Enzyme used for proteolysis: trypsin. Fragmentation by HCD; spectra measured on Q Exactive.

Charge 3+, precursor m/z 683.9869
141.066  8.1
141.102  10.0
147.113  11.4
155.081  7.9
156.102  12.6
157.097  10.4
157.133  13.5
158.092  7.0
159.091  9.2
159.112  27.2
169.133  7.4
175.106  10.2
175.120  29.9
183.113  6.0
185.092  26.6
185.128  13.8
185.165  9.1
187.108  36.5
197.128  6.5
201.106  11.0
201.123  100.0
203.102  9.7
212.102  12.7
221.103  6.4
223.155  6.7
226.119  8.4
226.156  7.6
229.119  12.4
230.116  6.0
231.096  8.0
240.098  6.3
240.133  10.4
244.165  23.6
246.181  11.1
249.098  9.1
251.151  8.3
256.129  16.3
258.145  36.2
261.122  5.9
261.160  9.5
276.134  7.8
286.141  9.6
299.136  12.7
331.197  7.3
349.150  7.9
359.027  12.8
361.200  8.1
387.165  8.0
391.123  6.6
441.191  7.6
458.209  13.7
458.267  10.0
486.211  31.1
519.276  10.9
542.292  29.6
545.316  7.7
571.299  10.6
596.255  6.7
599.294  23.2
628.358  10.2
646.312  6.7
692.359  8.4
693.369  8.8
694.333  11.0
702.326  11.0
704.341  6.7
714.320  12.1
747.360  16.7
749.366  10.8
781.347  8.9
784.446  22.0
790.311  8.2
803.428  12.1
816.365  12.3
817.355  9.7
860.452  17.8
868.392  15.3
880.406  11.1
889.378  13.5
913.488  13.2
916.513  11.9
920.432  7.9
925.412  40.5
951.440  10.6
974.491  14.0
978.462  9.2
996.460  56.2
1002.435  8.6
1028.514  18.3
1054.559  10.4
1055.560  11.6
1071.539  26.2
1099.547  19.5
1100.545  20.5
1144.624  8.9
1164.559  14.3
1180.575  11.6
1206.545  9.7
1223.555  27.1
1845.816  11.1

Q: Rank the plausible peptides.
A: {"DIGYQHIPYFNC[Carbamidomethyl]PNSPK": "very high"}

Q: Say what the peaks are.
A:
y1+	147.113
y3-H2O++	157.097
a2+	201.123
y2-H2O+	226.156
b2+	229.119
y2+	244.165
a3+	258.145
b3+	286.141
PNS internal	299.136
y3+	331.197
b6-NH3++	349.150
GYQH internal	486.211
y5+	542.292
y6+	702.326
b6+	714.320
y7+	816.365
y10+	1223.555

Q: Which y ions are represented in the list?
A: y1, y2, y3, y5, y6, y7 and y10.

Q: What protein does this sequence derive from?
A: Mannosyltransferase KTR4 (MMYC01_205123, A0A175W5Z3), residues 343 to 359.

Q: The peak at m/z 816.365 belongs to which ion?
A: m/z 816.365 = y7+; the last 7 residues (NCPNSPK), charge 1+.